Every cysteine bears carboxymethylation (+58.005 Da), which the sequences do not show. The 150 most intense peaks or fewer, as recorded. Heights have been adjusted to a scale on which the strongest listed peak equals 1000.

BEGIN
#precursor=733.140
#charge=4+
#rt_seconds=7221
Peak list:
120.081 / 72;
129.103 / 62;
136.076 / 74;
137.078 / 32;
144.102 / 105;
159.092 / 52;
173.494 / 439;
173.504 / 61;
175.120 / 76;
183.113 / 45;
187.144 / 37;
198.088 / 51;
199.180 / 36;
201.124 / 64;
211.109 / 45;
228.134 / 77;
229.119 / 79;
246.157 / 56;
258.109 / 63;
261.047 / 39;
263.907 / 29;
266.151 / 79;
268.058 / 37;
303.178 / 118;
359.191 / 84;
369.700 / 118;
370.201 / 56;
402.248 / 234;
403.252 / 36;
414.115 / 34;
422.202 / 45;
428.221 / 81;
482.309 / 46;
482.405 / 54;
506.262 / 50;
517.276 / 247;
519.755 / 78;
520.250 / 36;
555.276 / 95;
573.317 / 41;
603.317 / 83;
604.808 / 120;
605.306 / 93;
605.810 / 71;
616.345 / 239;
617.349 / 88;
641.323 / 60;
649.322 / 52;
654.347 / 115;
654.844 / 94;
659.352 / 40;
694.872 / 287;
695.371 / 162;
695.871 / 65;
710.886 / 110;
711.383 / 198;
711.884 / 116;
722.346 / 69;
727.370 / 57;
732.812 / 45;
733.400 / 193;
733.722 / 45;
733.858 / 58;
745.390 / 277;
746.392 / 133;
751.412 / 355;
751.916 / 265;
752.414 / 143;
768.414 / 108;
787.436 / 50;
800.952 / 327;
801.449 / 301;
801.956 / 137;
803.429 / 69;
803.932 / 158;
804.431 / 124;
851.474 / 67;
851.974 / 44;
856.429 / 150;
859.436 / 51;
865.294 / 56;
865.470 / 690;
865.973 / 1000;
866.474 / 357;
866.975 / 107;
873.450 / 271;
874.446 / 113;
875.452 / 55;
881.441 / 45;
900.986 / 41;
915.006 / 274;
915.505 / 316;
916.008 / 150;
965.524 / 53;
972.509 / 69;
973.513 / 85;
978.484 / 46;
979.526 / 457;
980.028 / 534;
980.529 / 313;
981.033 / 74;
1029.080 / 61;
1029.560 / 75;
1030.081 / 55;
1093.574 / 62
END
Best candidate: AELQASDHRPVLAIVEVEVQEVDVGAR [near certain, 99%]
Modifications: none
Theoretical neutral mass: 2928.5305 Da
Share of listed intensity explained: 65%
Backbone bonds with an ion: 15 of 26
Order taken from the database: A1-L12
Peak labels:
175.120  y1
201.124  int VE-CO
211.109  int VE-H2O
228.134  int VQ
229.119  int VE
246.157  y2
258.109  int QE
303.178  y3
402.248  y4
403.252  y4 isotope
428.221  y8-H2O 2+
517.276  y5
616.345  y6
617.349  y6 isotope
659.352  b12 2+
694.872  b13 2+
695.371  b13 2+ isotope
695.871  b13 2+ 2nd isotope
745.390  y7
746.392  y7 isotope
751.412  b14 2+
751.916  b14 2+ isotope
752.414  b14 2+ 2nd isotope
800.952  b15 2+
801.449  b15 2+ isotope
801.956  b15 2+ 2nd isotope
856.429  y8-NH3
865.470  b16 2+
865.973  b16 2+ isotope
866.474  b16 2+ 2nd isotope
866.975  b16 2+ 3rd isotope
873.450  y8
874.446  y8 isotope
875.452  y8 2nd isotope
915.006  b17 2+
915.505  b17 2+ isotope
916.008  b17 2+ 2nd isotope
972.509  y9
979.526  b18 2+
980.028  b18 2+ isotope
980.529  b18 2+ 2nd isotope
981.033  b18 2+ 3rd isotope

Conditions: The sample derives from Homo sapiens. Conditions of this sample: material: immortalized podocytes, streptavidin pulldown; treatment: BioID bait Rac1; genotype: nucleotide-free mutant. Cleavage enzyme: trypsin. Acquisition was done on Orbitrap Fusion.